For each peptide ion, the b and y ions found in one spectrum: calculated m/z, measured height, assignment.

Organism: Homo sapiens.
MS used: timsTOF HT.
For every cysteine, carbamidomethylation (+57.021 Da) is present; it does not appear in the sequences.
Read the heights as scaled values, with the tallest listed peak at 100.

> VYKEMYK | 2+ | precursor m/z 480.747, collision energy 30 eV
310.176 64 y2
441.217 46 y3
570.259 100 y4
698.354 52 y5
814.380 61 b6
861.417 39 y6

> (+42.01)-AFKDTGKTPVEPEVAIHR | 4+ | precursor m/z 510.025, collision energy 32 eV
261.123 100 b2
298.187 39 y5(2+)
312.178 18 y2
362.709 32 y6(2+)
411.235 20 y7(2+)
425.262 20 y3
475.756 52 y8(2+)
496.299 19 y4
504.245 13 b4
544.293 24 b10(2+)
573.817 17 y10(2+)
595.367 37 y5
605.293 18 b5
608.814 25 b11(2+)
624.341 39 y11(2+)
657.340 17 b12(2+)
662.314 14 b6
721.862 19 b13(2+)
724.410 21 y6
771.396 13 b14(2+)
790.409 34 b7
821.463 26 y7
891.457 19 b8
950.505 18 y8
1049.574 15 y9

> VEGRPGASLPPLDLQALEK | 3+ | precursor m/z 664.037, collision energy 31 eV
377.696 20 b8(2+)
434.238 46 b9(2+)
442.241 16 b4
482.764 23 b10(2+)
513.795 27 y9(2+)
531.291 7 b11(2+)
562.322 100 y10(2+)
588.335 21 y5
667.352 13 b7
701.419 14 y6
754.384 7 b8
801.436 23 b16(2+)
816.446 10 y7
867.468 52 b9
881.497 24 y17(2+)
929.530 8 y8
946.018 39 y18(2+)
1026.583 31 y9
1123.636 38 y10

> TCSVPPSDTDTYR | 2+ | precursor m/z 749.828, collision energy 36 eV
262.086 43 b2
349.118 43 b3
439.230 24 y3
448.186 100 b4
857.364 10 y7
954.416 32 y8
1051.469 47 y9
1237.570 19 y11

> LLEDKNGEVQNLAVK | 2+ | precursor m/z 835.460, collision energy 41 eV
246.181 40 y2
317.218 95 y3
356.218 48 b3
471.245 32 b4
544.345 50 y5
599.340 45 b5
672.404 43 y6
713.383 39 b6
770.404 65 b7
771.472 75 y7
900.515 27 y8
957.536 100 y9
998.515 42 b9
1314.701 17 y12

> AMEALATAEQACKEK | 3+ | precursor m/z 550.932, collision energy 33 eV
276.155 36 y2
332.127 25 b3
382.192 51 y6(2+)
404.250 79 y3
482.232 75 y8(2+)
532.756 100 y9(2+)
564.281 35 y4
568.274 40 y10(2+)
624.816 47 y11(2+)
635.318 50 y5
660.335 58 y12(2+)
724.856 45 y13(2+)
759.371 32 b8
763.377 26 y6
892.419 66 y7
963.456 16 y8
1064.504 39 y9
1135.541 30 y10

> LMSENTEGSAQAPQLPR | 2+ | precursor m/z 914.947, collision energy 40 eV
610.367 89 y5
805.340 46 b7
809.463 100 y7
1148.489 59 b11
1219.526 65 b12
1557.721 51 b15

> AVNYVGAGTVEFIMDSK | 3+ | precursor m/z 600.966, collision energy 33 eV
285.156 35 b3
480.212 52 y4
547.287 28 b5
593.296 63 y5
604.309 45 b6
732.367 100 b8
740.365 52 y6
869.407 35 y7
968.476 34 y8
1069.523 27 y9
1126.545 49 y10

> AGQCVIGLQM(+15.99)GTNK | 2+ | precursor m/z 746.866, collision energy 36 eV
419.225 64 y4
516.224 45 b5
566.260 35 y5
629.308 31 b6
694.319 100 y6
807.403 51 y7
864.424 62 y8
977.508 32 y9
1076.577 42 y10

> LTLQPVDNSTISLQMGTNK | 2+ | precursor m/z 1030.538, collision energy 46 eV
215.139 98 b2
328.223 61 b3
419.225 65 y4
456.282 75 b4
550.265 100 y5
553.334 28 b5
652.403 67 b6
678.324 72 y6
767.430 30 b7
791.408 29 y7
878.440 34 y8
881.473 78 b8
968.505 37 b9
991.524 57 y9
1092.572 38 y10
1182.636 22 b11
1293.647 60 y12
1408.674 39 y13
1507.742 53 y14
1604.795 38 y15

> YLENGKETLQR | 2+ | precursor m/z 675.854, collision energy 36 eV
277.155 42 b2
303.178 89 y2
416.262 20 y3
517.309 100 y4
520.240 78 b4
646.352 49 y5
705.357 59 b6
774.447 24 y6
831.468 51 y7
945.511 44 y8
1074.554 67 y9
1176.589 19 b10
1187.638 33 y10

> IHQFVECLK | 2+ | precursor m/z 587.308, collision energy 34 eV
251.150 66 b2
379.209 66 b3
420.228 36 y3
526.277 22 b4
549.270 35 y4
648.339 77 y5
795.407 30 y6
923.466 100 y7
1060.524 24 y8